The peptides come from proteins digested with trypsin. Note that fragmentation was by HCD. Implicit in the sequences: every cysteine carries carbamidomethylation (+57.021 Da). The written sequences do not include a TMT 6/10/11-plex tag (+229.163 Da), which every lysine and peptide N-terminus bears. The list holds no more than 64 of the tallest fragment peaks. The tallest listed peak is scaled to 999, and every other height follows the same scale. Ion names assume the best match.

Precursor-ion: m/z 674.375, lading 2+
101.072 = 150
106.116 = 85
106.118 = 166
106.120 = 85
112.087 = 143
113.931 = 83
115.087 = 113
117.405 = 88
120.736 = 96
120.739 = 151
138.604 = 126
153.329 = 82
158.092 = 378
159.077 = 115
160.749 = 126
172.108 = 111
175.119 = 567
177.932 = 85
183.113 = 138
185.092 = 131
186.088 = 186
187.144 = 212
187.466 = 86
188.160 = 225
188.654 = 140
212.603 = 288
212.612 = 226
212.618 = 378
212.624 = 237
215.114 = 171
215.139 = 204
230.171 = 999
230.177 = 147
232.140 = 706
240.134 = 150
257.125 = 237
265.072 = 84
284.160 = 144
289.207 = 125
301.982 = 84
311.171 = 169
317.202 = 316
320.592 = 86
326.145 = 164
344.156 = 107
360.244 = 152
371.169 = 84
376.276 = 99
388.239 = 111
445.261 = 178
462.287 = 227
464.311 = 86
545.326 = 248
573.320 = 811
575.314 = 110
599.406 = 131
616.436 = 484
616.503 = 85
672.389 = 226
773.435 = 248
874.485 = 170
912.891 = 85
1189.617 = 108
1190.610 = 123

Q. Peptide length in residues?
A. It has 11 residues.

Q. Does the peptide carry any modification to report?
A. No, none.

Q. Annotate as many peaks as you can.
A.
175.119	y1
232.140	y2
575.314	y5
317.202	b1
388.239	b2
445.261	b3
573.320	b4
672.389	b5
773.435	b6
874.485	b7
158.092	y1-NH3
215.114	y2-NH3
344.156	y3-NH3
289.207	a1
360.244	a2
545.326	a4
257.125	int AGQ
101.072	Q immonium
112.087	R-NH3 immonium
230.171	tag ion

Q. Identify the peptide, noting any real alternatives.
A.
1. SAGQVTTIEGR: 99%

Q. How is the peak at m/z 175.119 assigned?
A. m/z 175.119 corresponds to y1, i.e. the last residue (R), charge 1+.